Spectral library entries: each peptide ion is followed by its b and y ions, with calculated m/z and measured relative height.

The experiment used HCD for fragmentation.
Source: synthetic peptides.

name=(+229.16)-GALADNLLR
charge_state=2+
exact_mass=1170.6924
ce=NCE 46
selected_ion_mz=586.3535
peak, Peak m/z, Relative, label
1, 175.119, 0.90, y1
2, 287.192, 0.25, b1
3, 288.203, 0.14, y2
4, 358.229, 0.48, b2
5, 401.287, 0.07, y3
6, 471.313, 0.51, b3
7, 515.330, 0.56, y4
8, 542.350, 0.28, b4
9, 630.357, 0.04, y5
10, 657.377, 1.00, b5
11, 701.394, 0.05, y6
12, 771.420, 0.58, b6
13, 814.478, 0.03, y7
14, 884.504, 0.04, b7
15, 885.515, 0.05, y8

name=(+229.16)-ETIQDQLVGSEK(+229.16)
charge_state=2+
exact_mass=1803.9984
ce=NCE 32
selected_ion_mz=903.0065
peak, Peak m/z, Relative, label
1, 359.213, 0.39, b1
2, 376.276, 0.45, y1
3, 460.260, 0.41, b2
4, 505.318, 0.15, y2
5, 573.345, 0.39, b3
6, 592.350, 0.17, y3
7, 649.372, 0.93, y4
8, 701.403, 0.30, b4
9, 748.440, 0.49, y5
10, 816.430, 1.00, b5
11, 861.524, 0.26, y6
12, 944.489, 0.42, b6
13, 989.583, 0.59, y7
14, 1057.573, 0.45, b7
15, 1104.610, 0.29, y8
16, 1156.641, 0.44, b8
17, 1213.663, 0.08, b9
18, 1232.668, 0.31, y9
19, 1300.695, 0.06, b10
20, 1345.752, 0.12, y10
21, 1429.737, 0.11, b11
22, 1446.800, 0.20, y11

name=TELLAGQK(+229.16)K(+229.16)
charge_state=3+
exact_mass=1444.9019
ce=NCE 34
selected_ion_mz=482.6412
peak, Peak m/z, Relative, label
1, 231.098, 0.48, b2
2, 344.182, 0.17, b3
3, 367.270, 0.05, y2++
4, 376.276, 0.12, y1
5, 431.300, 0.05, y3++
6, 457.266, 0.02, b4
7, 459.810, 0.57, y4++
8, 495.329, 1.00, y5++
9, 551.871, 0.63, y6++
10, 608.413, 0.50, y7++
11, 672.934, 0.02, y8++

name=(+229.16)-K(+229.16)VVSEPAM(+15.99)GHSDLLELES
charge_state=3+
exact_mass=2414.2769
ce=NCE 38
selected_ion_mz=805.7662
peak, Peak m/z, Relative, label
1, 106.050, 0.12, y1
2, 294.218, 0.08, b1++
3, 343.752, 0.24, b2++
4, 393.286, 0.32, b3++
5, 436.802, 0.20, b4++
6, 501.323, 1.00, b5++
7, 549.850, 0.24, b6++
8, 585.368, 0.76, b7++
9, 587.428, 0.20, b1
10, 658.886, 0.32, b8++
11, 686.497, 0.04, b2
12, 687.397, 0.40, b9++
13, 755.926, 0.12, b10++
14, 785.565, 0.08, b3
15, 856.956, 0.24, b12++
16, 872.597, 0.04, b4
17, 913.498, 0.08, b13++
18, 970.040, 0.04, b14++
19, 1001.640, 0.28, b5
20, 1169.729, 0.08, b7

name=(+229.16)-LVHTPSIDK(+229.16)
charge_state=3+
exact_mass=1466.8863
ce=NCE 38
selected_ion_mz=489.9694
peak, Peak m/z, Relative, label
1, 290.194, 0.35, b3++
2, 340.718, 0.20, b4++
3, 343.254, 0.38, b1
4, 376.276, 0.61, y1
5, 389.245, 0.02, b5++
6, 394.739, 0.17, y5++
7, 432.761, 0.02, b6++
8, 442.323, 1.00, b2
9, 445.263, 0.01, y6++
10, 489.303, 0.03, b7++
11, 491.303, 0.56, y2
12, 546.816, 0.01, b8++
13, 579.382, 0.35, b3
14, 604.387, 0.32, y3
15, 680.429, 0.09, b4
16, 691.419, 0.50, y4
17, 788.472, 0.32, y5
18, 889.519, 0.01, y6

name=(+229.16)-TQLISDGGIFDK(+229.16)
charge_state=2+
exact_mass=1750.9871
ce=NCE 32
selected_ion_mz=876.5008
peak, Peak m/z, Relative, label
1, 331.218, 0.22, b1
2, 376.276, 1.00, y1
3, 459.276, 0.35, b2
4, 491.303, 0.16, y2
5, 572.361, 0.52, b3
6, 638.371, 0.22, y3
7, 685.445, 0.47, b4
8, 711.396, 0.01, y11++
9, 751.455, 0.05, y4
10, 772.477, 0.14, b5
11, 808.477, 0.07, y5
12, 865.498, 0.74, y6
13, 887.504, 0.67, b6
14, 944.525, 0.06, b7
15, 980.525, 0.13, y7
16, 1001.547, 0.11, b8
17, 1067.557, 0.45, y8
18, 1114.631, 0.13, b9
19, 1180.641, 0.22, y9
20, 1261.699, 0.06, b10
21, 1293.725, 0.11, y10
22, 1376.726, 0.32, b11
23, 1421.784, 0.07, y11

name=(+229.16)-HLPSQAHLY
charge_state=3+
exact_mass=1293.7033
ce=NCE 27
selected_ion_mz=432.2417
peak, Peak m/z, Relative, label
1, 182.081, 0.08, y1
2, 184.118, 0.06, b1++
3, 240.660, 0.04, b2++
4, 289.187, 0.03, b3++
5, 295.165, 0.08, y2
6, 332.703, 0.02, b4++
7, 367.229, 1.00, b1
8, 396.732, 0.08, b5++
9, 408.206, 0.34, y7++
10, 480.313, 0.65, b2
11, 500.780, 0.22, b7++
12, 503.261, 0.06, y4
13, 557.322, 0.03, b8++
14, 631.320, 0.05, y5
15, 664.398, 0.02, b4
16, 718.352, 0.26, y6
17, 792.457, 0.04, b5
18, 815.405, 0.27, y7
19, 863.494, 0.23, b6

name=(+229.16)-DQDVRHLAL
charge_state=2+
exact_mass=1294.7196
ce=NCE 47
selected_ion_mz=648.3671
peak, Peak m/z, Relative, label
1, 132.102, 0.02, y1
2, 203.139, 0.04, y2
3, 345.197, 0.34, b1
4, 422.230, 0.13, b5++
5, 453.282, 0.07, y4
6, 473.256, 0.20, b2
7, 490.759, 0.04, b6++
8, 547.301, 0.02, b7++
9, 588.283, 1.00, b3
10, 609.383, 0.04, y5
11, 687.351, 0.17, b4
12, 708.452, 0.37, y6
13, 843.452, 0.02, b5
14, 951.537, 0.08, y8
15, 980.511, 0.02, b6

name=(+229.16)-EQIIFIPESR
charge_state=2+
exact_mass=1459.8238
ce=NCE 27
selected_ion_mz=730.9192
peak, Peak m/z, Relative, label
1, 175.119, 0.18, y1
2, 262.151, 1.00, y2
3, 359.213, 0.25, b1
4, 487.271, 0.16, b2
5, 488.246, 0.22, y4
6, 600.355, 0.20, b3
7, 601.330, 0.08, y5
8, 713.440, 0.22, b4
9, 748.399, 0.14, y6
10, 860.508, 0.20, b5
11, 861.483, 0.19, y7
12, 973.592, 0.31, b6
13, 1102.625, 0.09, y9
14, 1199.687, 0.18, b8
15, 1286.719, 0.03, b9

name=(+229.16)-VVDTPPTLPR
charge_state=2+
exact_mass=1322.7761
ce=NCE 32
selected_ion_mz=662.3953
peak, Peak m/z, Relative, label
1, 175.119, 0.06, y1
2, 272.172, 0.11, y2
3, 329.239, 0.39, b1
4, 385.256, 0.03, y3
5, 428.307, 0.14, b2
6, 543.334, 1.00, b3
7, 583.356, 0.03, y5
8, 644.382, 0.34, b4
9, 680.409, 0.29, y6
10, 781.457, 0.97, y7
11, 896.484, 0.18, y8
12, 939.535, 0.11, b7
13, 995.552, 0.37, y9
14, 1052.619, 0.16, b8

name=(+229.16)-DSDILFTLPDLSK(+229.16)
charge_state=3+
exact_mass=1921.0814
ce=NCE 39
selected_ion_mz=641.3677
peak, Peak m/z, Relative, label
1, 345.197, 0.05, b1
2, 376.276, 0.33, y1
3, 394.739, 0.15, y5++
4, 463.308, 0.46, y2
5, 547.256, 0.55, b3
6, 576.392, 0.47, y3
7, 660.340, 0.85, b4
8, 691.419, 0.28, y4
9, 773.424, 0.82, b5
10, 788.472, 1.00, y5
11, 901.556, 0.03, y6
12, 920.493, 0.20, b6
13, 1021.540, 0.11, b7

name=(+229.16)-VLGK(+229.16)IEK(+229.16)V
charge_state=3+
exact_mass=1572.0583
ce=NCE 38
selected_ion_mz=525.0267
peak, Peak m/z, Relative, label
1, 329.239, 0.62, b1
2, 428.805, 0.16, b4++
3, 442.323, 0.26, b2
4, 475.344, 0.24, y2
5, 485.347, 0.12, b5++
6, 499.344, 0.06, b3
7, 537.868, 0.09, y5++
8, 549.868, 0.27, b6++
9, 566.379, 0.44, y6++
10, 604.387, 0.20, y3
11, 622.921, 1.00, y7++
12, 717.471, 0.16, y4
13, 856.602, 0.01, b4
14, 1098.729, 0.02, b6
15, 1131.750, 0.02, y6